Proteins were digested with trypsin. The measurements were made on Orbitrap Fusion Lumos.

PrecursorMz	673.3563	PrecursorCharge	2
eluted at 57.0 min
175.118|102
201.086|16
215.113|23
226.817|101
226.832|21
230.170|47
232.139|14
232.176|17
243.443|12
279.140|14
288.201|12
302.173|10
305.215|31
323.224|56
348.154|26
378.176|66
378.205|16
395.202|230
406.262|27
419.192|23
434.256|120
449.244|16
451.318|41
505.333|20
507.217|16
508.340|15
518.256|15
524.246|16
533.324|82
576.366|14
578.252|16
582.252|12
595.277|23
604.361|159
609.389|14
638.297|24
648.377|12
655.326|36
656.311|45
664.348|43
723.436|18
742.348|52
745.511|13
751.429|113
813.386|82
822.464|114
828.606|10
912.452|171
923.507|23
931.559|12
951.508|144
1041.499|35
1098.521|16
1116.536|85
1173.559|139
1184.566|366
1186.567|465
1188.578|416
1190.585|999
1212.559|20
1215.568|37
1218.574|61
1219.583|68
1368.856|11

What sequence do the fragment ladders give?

The neutral mass calculated from the precursor m/z 673.3563 and charge 2+ is 1344.698 Da.

Take water plus a proton (19.018) as the start and read the y series from the C-terminus:
y1 175.118: +156.100 = R
y2 232.139: +57.021 = G
y3 395.202: +163.063 = Y
y4 524.246: +129.044 = E
y5 595.277: +71.031 = A
y6 742.348: +147.071 = F
y7 813.386: +71.038 = A
y8 912.452: +99.066 = V
MH+ minus the last y ion: 433.25 = E with the terminal +304.21

We read the b series from the N-terminus, starting from a proton (1.007):
b1 434.256: +433.249 = E with the terminal +304.21
b2 533.324: +99.068 = V
b3 604.361: +71.037 = A
b4 751.429: +147.068 = F
b5 822.464: +71.035 = A
b6 951.508: +129.044 = E
Delta (MH+ - H2O - last b): 376.19 = a gap of unknown composition

It matches [TMTpro]-EVAFAEYGR, which is 1344.700 Da by calculation.

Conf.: 99%
Assigned peaks:
* 175.118 = y1
* 232.139 = y2
* 395.202 = y3
* 524.246 = y4
* 595.277 = y5
* 742.348 = y6
* 813.386 = y7
* 912.452 = y8
* 434.256 = b1
* 533.324 = b2
* 604.361 = b3
* 751.429 = b4
* 822.464 = b5
* 951.508 = b6
* 215.113 = y2-NH3
* 378.176 = y3-NH3
* 507.217 = y4-NH3
* 578.252 = y5-NH3
* 406.262 = a1
* 505.333 = a2
* 576.366 = a3
* 723.436 = a4
* 923.507 = a6
* 664.348 = parent-H2O(2+)
* 348.154 = int(FAE)
* 419.192 = int(AFAE)
* 305.215 = whole tag